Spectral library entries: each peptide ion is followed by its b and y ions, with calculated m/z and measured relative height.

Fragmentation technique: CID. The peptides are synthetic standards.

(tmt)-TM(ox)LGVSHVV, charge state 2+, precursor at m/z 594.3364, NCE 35
(971.518, 4) b7
(834.459, 11) b6
(747.427, 10) b5
(648.359, 1) b4
(535.797, 91) b8²⁺
(486.263, 100) b7²⁺
(441.246, 4) y4
(354.214, 2) y3

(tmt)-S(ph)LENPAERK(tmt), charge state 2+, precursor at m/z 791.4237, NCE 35
(1206.572, 10) b8
(1185.679, 31) y8
(1072.595, 14) y7
(1050.471, 28) b7
(943.552, 100) y6
(921.428, 4) b6
(829.509, 67) y5
(753.338, 48) b4
(732.457, 2) y4
(661.419, 4) y3
(639.295, 40) b3
(603.789, 15) b8²⁺
(593.343, 39) y8²⁺
(532.377, 69) y2
(472.280, 40) y6²⁺
(397.169, 12) b1
(376.276, 36) y1

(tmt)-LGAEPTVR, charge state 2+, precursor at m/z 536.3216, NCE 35
(897.524, 14) b7
(798.456, 16) b6
(729.389, 33) y7
(697.408, 1) b5
(672.367, 3) y6
(601.330, 29) y5
(600.355, 100) b4
(472.288, 92) y4
(471.313, 14) b3
(400.276, 6) b2
(343.254, 12) b1
(274.187, 2) y2
(175.119, 11) y1

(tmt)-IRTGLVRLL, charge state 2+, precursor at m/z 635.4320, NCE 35
(1138.762, 1) b8
(927.610, 8) y8
(869.577, 13) b6
(771.509, 30) y7
(770.509, 6) b5
(670.461, 12) y6
(657.424, 3) b4
(613.440, 85) y5
(600.403, 5) b3
(569.885, 100) b8²⁺
(513.343, 92) b7²⁺
(500.355, 20) y4
(499.355, 18) b2
(464.309, 10) y8²⁺
(435.292, 7) b6²⁺
(401.287, 4) y3
(385.758, 3) b5²⁺
(343.254, 14) b1
(329.216, 2) b4²⁺
(245.186, 3) y2

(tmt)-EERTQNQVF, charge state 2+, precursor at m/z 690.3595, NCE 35
(1115.564, 6) b7
(1021.506, 11) y8
(987.506, 5) b6
(892.464, 8) y7
(873.463, 4) b5
(745.404, 2) b4
(736.362, 2) y6
(644.357, 8) b3
(635.315, 2) y5
(607.820, 100) b8²⁺
(558.286, 87) b7²⁺
(511.257, 1) y8²⁺
(507.256, 4) y4
(494.256, 14) b6²⁺
(488.255, 10) b2
(446.735, 2) y7²⁺
(437.235, 3) b5²⁺
(373.206, 2) b4²⁺
(359.213, 10) b1
(265.155, 2) y2

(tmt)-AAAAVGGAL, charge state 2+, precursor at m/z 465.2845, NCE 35
(798.467, 62) b8
(727.430, 75) b7
(670.409, 25) b6
(613.387, 100) b5
(514.319, 37) b4
(443.282, 62) b3
(416.250, 37) y5
(317.182, 62) y4
(203.139, 12) y2

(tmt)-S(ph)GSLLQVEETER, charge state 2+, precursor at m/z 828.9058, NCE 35
(1482.693, 15) b11
(1260.643, 100) y11
(1252.602, 27) b9
(1203.622, 15) y10
(1123.560, 37) b8
(1116.589, 32) y9
(1003.505, 61) y8
(994.517, 32) b7
(895.449, 35) b6
(890.421, 55) y7
(767.390, 46) b5
(762.363, 80) y6
(663.294, 44) y5
(654.306, 17) b4
(630.825, 4) y11²⁺
(602.314, 2) y10²⁺
(558.798, 1) y9²⁺
(541.222, 3) b3
(534.252, 62) y4
(454.190, 2) b2
(405.209, 37) y3
(397.169, 37) b1
(381.685, 1) y6²⁺
(304.162, 8) y2

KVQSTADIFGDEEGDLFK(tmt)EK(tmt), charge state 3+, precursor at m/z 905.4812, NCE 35
(1871.979, 1) y12
(1724.911, 3) y11
(1705.792, 1) b16
(1592.708, 15) b15
(1552.862, 3) y9
(1477.681, 2) b14
(1423.820, 4) y8
(1420.659, 8) b13
(1294.777, 8) y7
(1293.671, 4) y19²⁺
(1291.616, 7) b12
(1244.136, 14) y18²⁺
(1237.756, 2) y6
(1180.107, 9) y17²⁺
(1170.084, 24) b19²⁺
(1162.574, 37) b11
(1136.591, 2) y16²⁺
(1122.729, 10) y5
(1105.562, 14) b18²⁺
(1086.067, 10) y15²⁺
(1050.549, 13) y14²⁺
(1047.547, 6) b10
(1009.645, 14) y4
(993.035, 23) y13²⁺
(990.525, 14) b9
(936.493, 23) y12²⁺
(862.576, 27) y3
(853.399, 18) b16²⁺
(843.457, 33) b8
(834.448, 9) y10²⁺
(796.857, 3) b15²⁺
(776.935, 72) y9²⁺
(730.373, 65) b7
(712.414, 24) y8²⁺
(710.833, 1) b13²⁺
(647.892, 18) y7²⁺
(646.312, 2) b12²⁺
(619.381, 7) y6²⁺
(615.346, 7) b6
(581.791, 1) b11²⁺
(561.868, 100) y5²⁺
(544.309, 8) b5
(505.318, 20) y2
(431.792, 6) y3²⁺
(376.276, 20) y1

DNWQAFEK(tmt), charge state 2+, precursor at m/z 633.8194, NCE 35
(1037.562, 4) y6
(891.363, 24) b7
(851.482, 33) y5
(762.321, 31) b6
(723.424, 80) y4
(652.387, 100) y3
(615.252, 63) b5
(576.306, 4) y7²⁺
(544.215, 19) b4
(519.284, 48) y6²⁺
(505.318, 83) y2
(426.245, 3) y5²⁺
(416.156, 19) b3
(376.276, 61) y1
(230.077, 7) b2

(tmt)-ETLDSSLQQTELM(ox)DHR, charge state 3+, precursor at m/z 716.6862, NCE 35
(1574.811, 3) b12
(1461.727, 7) b11
(1332.684, 7) b10
(1231.637, 23) b9
(1173.532, 30) y9
(1103.578, 67) b8
(1045.473, 63) y8
(987.470, 67) b15²⁺
(975.520, 90) b7
(917.415, 80) y7
(895.423, 13) y15²⁺
(862.436, 100) b6
(844.899, 87) y14²⁺
(816.367, 63) y6
(788.357, 13) y13²⁺
(775.404, 37) b5
(730.844, 33) y12²⁺
(688.371, 90) b4
(687.324, 70) y5
(643.812, 27) y10²⁺
(587.269, 13) y9²⁺
(574.240, 43) y4
(573.345, 33) b3
(523.240, 7) y8²⁺
(460.260, 20) b2
(459.211, 13) y7²⁺
(427.205, 27) y3
(408.687, 7) y6²⁺
(359.213, 17) b1
(344.166, 20) y5²⁺
(312.178, 87) y2
(287.624, 3) y4²⁺

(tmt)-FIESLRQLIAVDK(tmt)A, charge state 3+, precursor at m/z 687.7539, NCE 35
(1329.809, 2) b9
(1216.725, 2) b8
(1086.672, 12) y8
(975.582, 1) b6
(958.613, 8) y7
(845.529, 9) y6
(843.012, 16) y13²⁺
(819.481, 3) b5
(807.974, 100) b12²⁺
(786.470, 8) y12²⁺
(750.461, 15) b11²⁺
(732.445, 20) y5
(721.948, 25) y11²⁺
(706.397, 6) b4
(700.927, 7) b10²⁺
(665.408, 37) b9²⁺
(661.408, 15) y4
(621.890, 8) y9²⁺
(619.365, 19) b3
(608.866, 20) b8²⁺
(562.340, 13) y3
(552.324, 6) b7²⁺
(543.840, 11) y8²⁺
(490.323, 7) b2
(488.295, 20) b6²⁺
(479.810, 2) y7²⁺
(447.313, 46) y2
(423.268, 2) y6²⁺
(377.239, 7) b1

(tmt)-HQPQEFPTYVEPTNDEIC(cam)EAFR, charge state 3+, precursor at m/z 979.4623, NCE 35
(1940.870, 2) y16
(1742.769, 2) y14
(1585.785, 16) b11
(1579.706, 8) y13
(1480.637, 22) y12
(1456.742, 8) b10
(1381.634, 7) b21²⁺
(1357.674, 3) b9
(1351.595, 74) y11
(1308.100, 8) b20²⁺
(1285.579, 1) y21²⁺
(1272.581, 5) b19²⁺
(1254.542, 3) y10
(1221.550, 3) y20²⁺
(1208.060, 5) b18²⁺
(1194.610, 3) b8
(1153.494, 5) y9
(1128.045, 12) b17²⁺
(1108.994, 2) y18²⁺
(1071.503, 7) b16²⁺
(1044.473, 5) y17²⁺
(1039.451, 5) y8
(1006.981, 6) b15²⁺
(996.510, 28) b6
(970.938, 9) y16²⁺
(949.468, 6) b14²⁺
(924.424, 5) y7
(892.446, 3) b13²⁺
(871.888, 3) y14²⁺
(849.442, 12) b5
(841.922, 3) b12²⁺
(795.382, 6) y6
(793.396, 100) b11²⁺
(790.357, 2) y13²⁺
(740.822, 5) y12²⁺
(728.875, 35) b10²⁺
(720.399, 4) b4
(682.298, 11) y5
(679.341, 19) b9²⁺
(676.301, 35) y11²⁺
(597.809, 6) b8²⁺
(547.285, 4) b7²⁺
(522.267, 2) y4
(498.759, 8) b6²⁺
(495.288, 8) b2
(425.224, 3) b5²⁺
(393.224, 2) y3
(367.229, 2) b1
(322.187, 1) y2

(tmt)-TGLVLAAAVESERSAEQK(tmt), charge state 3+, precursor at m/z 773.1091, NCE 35
(1717.928, 2) y14
(1533.807, 3) y12
(1462.770, 6) y11
(1391.733, 3) y10
(1370.773, 9) b12
(1292.664, 6) y9
(1241.730, 5) b11
(1163.622, 8) y8
(1154.698, 31) b10
(1025.656, 22) b9
(994.055, 92) y17²⁺
(971.526, 39) b17²⁺
(965.544, 5) y16²⁺
(947.547, 6) y6
(926.587, 30) b8
(909.002, 69) y15²⁺
(907.497, 100) b16²⁺
(859.468, 62) y14²⁺
(855.550, 30) b7
(842.975, 14) b15²⁺
(807.457, 9) b14²⁺
(802.926, 44) y13²⁺
(791.446, 39) y5
(784.513, 22) b6
(731.889, 22) y11²⁺
(713.476, 41) b5
(704.414, 16) y4
(696.370, 17) y10²⁺
(646.836, 5) y9²⁺
(633.377, 23) y3
(600.392, 50) b4
(582.315, 83) y8²⁺
(504.334, 61) y2
(501.323, 33) b3
(474.277, 53) y6²⁺
(388.239, 12) b2
(376.276, 31) y1
(331.218, 12) b1